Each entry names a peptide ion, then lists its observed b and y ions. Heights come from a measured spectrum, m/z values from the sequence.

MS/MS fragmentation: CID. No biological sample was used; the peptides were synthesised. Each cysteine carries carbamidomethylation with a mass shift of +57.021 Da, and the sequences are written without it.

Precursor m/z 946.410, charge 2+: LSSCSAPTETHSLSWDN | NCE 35
288.155	3	b3
434.167	61	y3
448.186	12	b4
480.215	5	y8++
521.199	54	y4
535.218	22	b5
586.256	3	b11++
595.260	2	y10++
606.255	126	b6
629.772	5	b12++
634.283	21	y5
643.786	8	y11++
679.305	12	y12++
686.314	12	b13++
703.308	11	b7
721.315	47	y6
722.821	13	y13++
846.352	294	y15++
858.374	70	y7
889.868	52	y16++
933.398	47	b9
959.422	110	y8
1034.446	21	b10
1088.464	55	y9
1171.505	82	b11
1189.512	30	y10
1258.537	44	b12
1286.565	999	y11
1357.602	180	y12
1371.621	245	b13
1444.634	105	y13
1458.653	136	b14
1604.665	9	y14
1644.732	24	b15
1691.697	4	y15
1759.759	1	b16

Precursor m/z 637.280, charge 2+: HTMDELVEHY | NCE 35
182.081	4	y1
239.114	173	b2
319.140	259	y2
364.158	8	b6++
370.154	14	b3
395.193	6	y6++
448.183	139	y3
478.213	13	b8++
485.181	109	b4
518.226	5	y8++
546.743	999	b9++
568.750	30	y9++
614.224	116	b5
660.335	71	y5
727.308	98	b6
789.378	149	y6
826.376	151	b7
904.405	94	y7
955.419	430	b8
1035.445	408	y8
1092.478	22	b9
1136.493	237	y9

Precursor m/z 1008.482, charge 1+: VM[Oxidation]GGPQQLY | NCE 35
295.165	13	y2
361.154	7	b4
423.224	23	y3
458.207	5	b5
586.265	123	b6
648.335	142	y5
705.357	39	y6
714.324	335	b7
762.378	295	y7
827.408	999	b8
909.413	42	y8

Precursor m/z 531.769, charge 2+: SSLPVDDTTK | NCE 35
147.113	1	y1
175.071	21	b2
248.160	3	y2
288.155	69	b3
290.135	1	y5++
339.669	1	y6++
349.208	9	y3
385.208	6	b4
388.195	314	y7++
444.737	332	y8++
464.235	17	y4
484.277	9	b5
488.253	4	y9++
579.262	28	y5
599.304	8	b6
678.330	28	y6
714.330	5	b7
775.383	999	y7
815.378	1	b8
888.467	59	y8
916.426	10	b9
975.499	1	y9

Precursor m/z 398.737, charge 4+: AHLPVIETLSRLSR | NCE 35
131.579	1	y2++
175.119	10	y1
188.121	1	y3++
209.103	15	b2
210.124	9	b4++
244.489	18	y6+++
259.658	75	b5++
262.151	10	y2
266.172	19	y4++
278.171	35	y7+++
309.688	188	y5++
316.200	346	b6++
321.186	133	y8+++
322.187	39	b3
358.880	456	y9+++
366.230	226	y6++
375.235	21	y3
380.721	233	b7++
406.572	13	b11+++
416.754	470	y7++
419.240	117	b4
424.254	1	y11+++
431.245	91	b8++
444.266	5	b12+++
473.277	363	b13+++
481.275	999	y8++
487.787	57	b9++
518.309	852	b5
531.303	9	b10++
531.336	9	y4
537.817	234	y9++
587.351	32	y10++
609.354	8	b11++
618.368	1	y5
631.393	123	b6
692.420	1	y12++
709.412	2	b13++
760.435	11	b7
861.483	3	b8

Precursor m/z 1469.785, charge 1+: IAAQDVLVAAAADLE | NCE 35
499.251	15	b5
589.283	1	y6
598.320	33	b6
660.320	6	y7
711.404	91	b7
759.388	28	y8
810.472	119	b8
872.472	28	y9
881.509	162	b9
952.546	312	b10
971.541	3	y10
1023.583	397	b11
1086.568	5	y11
1094.620	390	b12
1209.647	669	b13
1214.626	12	y12
1285.663	15	y13
1322.731	999	b14
1356.701	3	y14

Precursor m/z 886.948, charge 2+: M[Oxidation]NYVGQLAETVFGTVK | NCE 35
246.181	1	y2
262.086	56	b2
347.229	24	y3
404.250	82	y4
425.149	352	b3
440.742	2	y8++
476.261	1	y9++
524.217	174	b4
551.319	227	y5
581.239	29	b5
625.343	4	y12++
650.387	96	y6
709.297	64	b6
751.435	206	y7
756.409	53	y14++
813.430	14	y15++
822.381	147	b7
880.477	72	y8
893.419	13	b8
951.515	624	y9
1022.461	67	b9
1064.599	378	y10
1123.509	39	b10
1192.657	136	y11
1222.577	66	b11
1249.679	999	y12
1348.747	437	y13
1369.646	49	b12
1426.667	18	b13
1511.810	97	y14
1527.715	18	b14
1625.853	5	y15
1626.783	12	b15

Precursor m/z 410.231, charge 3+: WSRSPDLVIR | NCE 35
144.605	3	y2++
175.119	50	y1
194.139	100	y3++
215.614	4	b3++
250.681	161	y4++
259.130	6	b4++
274.119	27	b2
288.203	868	y2
307.656	23	b5++
308.195	23	y5++
356.721	658	y6++
365.169	230	b6++
387.271	851	y3
400.237	44	y7++
421.711	76	b7++
430.220	7	b3
471.246	85	b8++
478.288	214	y8++
500.355	653	y4
517.252	21	b4
521.804	999	y9++
527.788	11	b9++
614.305	2	b5
615.382	69	y5
712.435	427	y6
729.331	50	b6
799.467	2	y7
842.416	29	b7
941.484	3	b8
955.568	1	y8

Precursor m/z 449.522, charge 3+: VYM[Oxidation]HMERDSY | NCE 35
182.081	197	y1
263.139	110	b2
269.113	55	y2
274.120	9	b4++
335.146	19	y5++
339.641	191	b5++
400.666	67	y6++
404.162	65	b6++
410.174	42	b3
469.195	55	y7++
482.212	22	b7++
539.726	60	b8++
540.241	60	y4
542.713	999	y8++
547.233	89	b4
583.242	257	b9++
624.245	933	y9++
669.284	67	y5
678.274	6	b5
800.324	24	y6
807.316	5	b6
937.383	9	y7
1084.419	1	y8

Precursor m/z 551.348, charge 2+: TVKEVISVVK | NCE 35
201.123	46	b2
246.181	30	y2
273.186	1	y5++
322.721	1	y6++
329.218	18	b3
345.250	16	y3
379.226	4	b7++
387.242	5	y7++
428.761	10	b8++
432.282	95	y4
451.289	999	y8++
458.261	112	b4
478.295	3	b9++
500.824	51	y9++
545.366	92	y5
557.329	14	b5
644.434	215	y6
670.413	52	b6
757.445	20	b7
773.477	480	y7
856.514	57	b8
901.572	384	y8
955.582	80	b9
1000.640	1	y9

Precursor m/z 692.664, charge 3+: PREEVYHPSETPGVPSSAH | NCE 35
201.093	10	y4++
227.114	26	y2
254.161	26	b2
299.153	3	y6++
306.161	13	b5++
314.146	52	y3
376.190	59	y8++
383.204	31	b3
401.178	33	y4
426.714	30	y9++
456.222	251	b7++
491.235	46	y10++
498.231	646	y5
504.749	54	b8++
512.246	77	b4
548.265	130	b9++
583.278	647	y12++
597.299	114	y6
611.315	106	b5
612.786	255	b10++
654.321	671	y7
663.310	765	b11++
711.836	38	b12++
733.339	60	y14++
740.347	161	b13++
751.373	735	y8
774.378	298	b6
782.873	92	y15++
789.881	960	b14++
838.407	44	b15++
847.394	22	y16++
852.421	211	y9
881.923	49	b16++
911.437	999	b7
925.439	107	b17++
960.958	757	b18++
981.464	112	y10
1008.490	10	b8
1068.496	70	y11
1095.522	102	b9
1165.548	193	y12
1224.564	24	b10
1325.612	30	b11
1479.686	4	b13
1578.755	13	b14

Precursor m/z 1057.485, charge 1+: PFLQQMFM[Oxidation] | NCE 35
313.122	48	y2
358.213	96	b3
444.162	39	y3
486.271	337	b4
572.221	183	y4
614.330	473	b5
700.279	117	y5
745.370	863	b6
813.363	156	y6
892.439	999	b7
960.432	20	y7

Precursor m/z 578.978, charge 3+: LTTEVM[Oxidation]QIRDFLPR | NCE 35
175.119	6	y1
193.132	1	y3++
215.139	70	b2
272.172	9	y2
316.187	4	b3
324.179	5	y5++
385.256	26	y3
402.230	54	y6++
445.229	16	b4
458.772	27	y7++
522.801	32	y8++
532.324	25	y4
544.298	45	b5
544.792	45	b9++
596.319	115	y9++
602.306	23	b10++
645.853	174	y10++
647.351	61	y5
675.840	32	b11++
691.333	10	b6
710.374	130	y11++
732.382	17	b12++
760.898	999	y12++
780.908	13	b13++
803.452	21	y6
811.422	120	y13++
819.392	15	b7
916.536	7	y7
932.476	16	b8
1044.595	2	y8
1088.577	2	b9
1203.604	1	b10

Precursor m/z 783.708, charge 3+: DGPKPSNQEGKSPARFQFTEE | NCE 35
270.108	9	b3
277.103	19	y2
348.669	14	b7++
378.151	60	y3
398.203	28	b4
412.698	35	b8++
477.220	20	b9++
495.256	3	b5
505.731	16	b10++
525.219	77	y4
562.772	28	y9++
569.778	31	b11++
582.288	20	b6
606.288	93	y10++
613.294	334	b12++
653.278	142	y5
661.820	12	b13++
696.331	315	b7
697.339	112	b14++
698.846	291	y12++
763.368	36	y13++
775.390	76	b15++
800.346	21	y6
824.390	84	b8
827.397	4	y14++
848.924	88	b16++
884.418	34	y15++
912.953	325	b17++
927.935	11	y16++
953.432	285	b9
956.447	56	y7
976.461	999	y17++
986.487	306	b18++
1010.454	201	b10
1027.484	146	y8
1040.508	73	y18++
1101.532	157	b20++
1124.537	658	y9
1138.549	133	b11
1211.569	417	y10
1225.581	7	b12
1339.664	13	y11
1396.686	45	y12
1525.728	10	y13